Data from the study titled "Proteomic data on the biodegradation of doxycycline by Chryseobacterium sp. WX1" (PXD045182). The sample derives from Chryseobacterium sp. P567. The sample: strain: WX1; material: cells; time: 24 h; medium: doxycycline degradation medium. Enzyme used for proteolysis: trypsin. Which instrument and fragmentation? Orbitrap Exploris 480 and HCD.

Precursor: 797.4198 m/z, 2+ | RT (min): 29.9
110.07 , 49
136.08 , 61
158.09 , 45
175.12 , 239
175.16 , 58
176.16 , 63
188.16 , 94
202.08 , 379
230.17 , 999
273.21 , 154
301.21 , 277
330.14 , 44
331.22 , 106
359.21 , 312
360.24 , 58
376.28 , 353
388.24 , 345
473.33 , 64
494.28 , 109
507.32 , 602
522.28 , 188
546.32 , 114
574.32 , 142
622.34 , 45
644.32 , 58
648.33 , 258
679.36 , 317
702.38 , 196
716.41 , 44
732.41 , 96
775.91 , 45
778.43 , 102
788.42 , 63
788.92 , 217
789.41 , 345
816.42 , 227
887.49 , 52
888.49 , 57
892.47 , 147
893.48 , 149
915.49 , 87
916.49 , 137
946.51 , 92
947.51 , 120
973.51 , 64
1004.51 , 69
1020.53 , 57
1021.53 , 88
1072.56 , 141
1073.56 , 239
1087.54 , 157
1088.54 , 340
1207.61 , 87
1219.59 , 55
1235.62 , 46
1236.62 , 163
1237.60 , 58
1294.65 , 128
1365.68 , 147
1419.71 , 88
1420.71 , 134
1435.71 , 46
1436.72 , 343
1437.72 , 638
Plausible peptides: {"[+229.1629]-EYPIVDSTIGDR": 0.75}
Observed mass: 1592.825 Da
Ion assignments:
136.08 immonium Y
158.09 y1-NH3
175.12 y1
230.17 intact tag
330.14 y3-NH3
331.22 a1
359.21 b1
494.28 a2
522.28 b2
648.33 y6
732.41 b4
946.51 b6
1072.56 y10
1235.62 y11
1419.71 b11
1420.71 b11 iso1